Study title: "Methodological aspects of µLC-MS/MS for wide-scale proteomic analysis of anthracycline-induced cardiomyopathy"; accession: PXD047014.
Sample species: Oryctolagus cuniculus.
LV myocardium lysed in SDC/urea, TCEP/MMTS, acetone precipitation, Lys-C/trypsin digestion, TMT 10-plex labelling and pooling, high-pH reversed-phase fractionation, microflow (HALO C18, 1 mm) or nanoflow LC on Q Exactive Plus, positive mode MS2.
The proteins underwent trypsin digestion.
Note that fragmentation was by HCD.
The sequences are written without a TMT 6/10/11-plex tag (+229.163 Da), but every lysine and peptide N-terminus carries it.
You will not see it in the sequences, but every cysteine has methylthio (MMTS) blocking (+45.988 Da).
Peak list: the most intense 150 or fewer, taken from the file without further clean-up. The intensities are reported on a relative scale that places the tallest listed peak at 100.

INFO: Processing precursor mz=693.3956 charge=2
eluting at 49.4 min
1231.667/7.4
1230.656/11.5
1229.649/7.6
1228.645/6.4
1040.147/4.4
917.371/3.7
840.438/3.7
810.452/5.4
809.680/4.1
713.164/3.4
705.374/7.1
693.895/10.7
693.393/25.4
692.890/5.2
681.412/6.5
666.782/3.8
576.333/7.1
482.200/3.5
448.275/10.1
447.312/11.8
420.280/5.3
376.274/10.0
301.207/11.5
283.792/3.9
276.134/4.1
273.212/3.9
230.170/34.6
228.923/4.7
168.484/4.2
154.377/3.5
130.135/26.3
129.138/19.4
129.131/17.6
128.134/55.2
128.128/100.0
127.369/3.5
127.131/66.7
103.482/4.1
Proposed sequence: AFQEYAAK
Match probability: 99%
PTMs: only the fixed ones | Molecular formula: C59[13C]8H102N12[15N]2O17 | Theoretical neutral mass: 1384.7756 Da | Precursor error: +0.7 ppm | Backbone bonds with an ion: 6 of 7 | Order not shown by the fragments: Y5-A6
Identified fragments: y1 376.274; y2 447.312; y4 681.412; y5 810.452; b1 301.207; b2 448.275; b3 576.333; b4 705.374; a1 273.212; a2 420.280; parent^2 693.393; internal FQ 276.134; whole tag 230.170; tag reporter 127.131; tag reporter 128.128; tag reporter 128.134; tag reporter 129.131; tag reporter 129.138; tag reporter 130.135; parent^2 isotope 693.895